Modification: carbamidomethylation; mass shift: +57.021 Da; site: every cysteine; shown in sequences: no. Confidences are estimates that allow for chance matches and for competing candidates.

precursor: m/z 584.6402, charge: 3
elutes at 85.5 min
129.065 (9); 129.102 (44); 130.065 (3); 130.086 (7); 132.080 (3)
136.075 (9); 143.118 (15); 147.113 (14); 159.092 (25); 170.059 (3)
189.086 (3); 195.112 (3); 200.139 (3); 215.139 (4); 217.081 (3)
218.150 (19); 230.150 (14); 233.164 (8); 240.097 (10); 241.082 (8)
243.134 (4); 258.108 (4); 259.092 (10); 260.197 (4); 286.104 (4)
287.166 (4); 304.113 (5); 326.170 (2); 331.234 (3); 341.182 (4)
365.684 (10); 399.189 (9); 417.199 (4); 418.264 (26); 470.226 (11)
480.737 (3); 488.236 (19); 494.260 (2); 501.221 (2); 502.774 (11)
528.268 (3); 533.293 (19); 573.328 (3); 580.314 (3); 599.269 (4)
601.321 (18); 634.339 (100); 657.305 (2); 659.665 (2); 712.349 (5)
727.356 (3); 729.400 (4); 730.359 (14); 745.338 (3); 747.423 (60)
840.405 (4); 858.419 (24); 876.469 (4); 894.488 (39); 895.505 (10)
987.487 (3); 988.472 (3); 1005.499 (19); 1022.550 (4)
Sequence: TKEEIEQFLTDSLAK (99%)
Modified residues: none; Elemental formula: C77H126N18O28; Precursor mass error: -0.1 ppm; Bonds covered: 12 of 14; Taxon: Bacillus subtilis; Precursor neutral mass: 1750.899 Da; Stretches of unproven order: T1-K2
What each peak is: y1-H2O (129.10), y1-NH3 (130.09), y1 (147.11), int. TD-CO (189.09), y2-H2O (200.14), int. LT (215.14), int. TD (217.08), y2 (218.15), b2 (230.15), int. EQ-H2O (240.10), int. EE-H2O (241.08), int. EI (243.13), int. EQ (258.11), int. EE (259.09), int. TDS-H2O (286.10), int. TDS (304.11), y3 (331.23), b3-H2O (341.18), b6(2+) (365.68), int. LTDS (417.20), y4 (418.26), b4-H2O (470.23), b4 (488.24), int. EEIE (501.22), y9-H2O(2+) (502.77), y5 (533.29), a5 (573.33), b5 (601.32), y6 (634.34), b6-H2O (712.35), b6 (730.36), y7 (747.42), b7-H2O (840.41), b7 (858.42), y8 (894.49), b8-H2O (987.49), y9 (1022.55)

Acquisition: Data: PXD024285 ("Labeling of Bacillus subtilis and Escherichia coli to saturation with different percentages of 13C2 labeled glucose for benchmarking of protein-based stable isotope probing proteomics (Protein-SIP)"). Species listed for the study: Escherichia coli and Bacillus subtilis subsp. subtilis 6051-HGW. Sample conditions: strain: ATCC 6051; material: cells; medium: Bacillus minimal medium with glucose; treatment: glucose-2-13C labeling; dose: 0% 13C2 glucose (natural abundance). The peptides come from proteins digested with trypsin. Instrument: Q Exactive Plus, HCD.